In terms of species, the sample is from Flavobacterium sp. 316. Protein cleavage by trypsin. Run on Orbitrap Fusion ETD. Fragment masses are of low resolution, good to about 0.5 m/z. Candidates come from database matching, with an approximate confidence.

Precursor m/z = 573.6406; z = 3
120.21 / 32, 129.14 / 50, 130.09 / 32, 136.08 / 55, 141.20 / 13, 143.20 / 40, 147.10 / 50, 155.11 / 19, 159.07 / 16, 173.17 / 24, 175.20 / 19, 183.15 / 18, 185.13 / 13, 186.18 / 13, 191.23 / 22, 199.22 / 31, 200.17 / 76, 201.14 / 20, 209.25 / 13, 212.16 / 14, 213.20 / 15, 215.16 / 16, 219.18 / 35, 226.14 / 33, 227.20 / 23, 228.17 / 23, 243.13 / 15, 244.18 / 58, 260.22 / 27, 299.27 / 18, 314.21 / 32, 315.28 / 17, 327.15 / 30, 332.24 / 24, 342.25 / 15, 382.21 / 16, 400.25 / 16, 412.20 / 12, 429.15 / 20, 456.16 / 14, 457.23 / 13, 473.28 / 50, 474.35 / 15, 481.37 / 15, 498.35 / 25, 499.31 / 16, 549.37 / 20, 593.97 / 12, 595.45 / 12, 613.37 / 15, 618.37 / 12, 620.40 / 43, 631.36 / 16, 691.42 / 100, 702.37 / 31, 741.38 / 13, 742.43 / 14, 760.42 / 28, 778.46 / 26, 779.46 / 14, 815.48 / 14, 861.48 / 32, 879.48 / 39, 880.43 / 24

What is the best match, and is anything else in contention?
1. AAGVTVQNVTGTFGTAPK (confidence 99%)

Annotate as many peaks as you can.
b3 200.17 | y2 244.18 | y1-H2O 129.14 | y5 473.28 | y1 147.10 | y6 620.40 | b2 143.20 | y9 879.48 | y2-H2O 226.14 | imm. F 120.21 | y15++ or y8-H2O 760.42 | y8 778.46 | y9 isotope 880.43 | b4 299.27 | y3 315.28 | b5 400.25 | b5-H2O 382.21 | y5 isotope 474.35 | y8 isotope 779.46 | b8 741.38

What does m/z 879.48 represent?
Ion: y9. m/z: 879.48. Corresponds to the last 9 residues (TGTFGTAPK), charge 1+.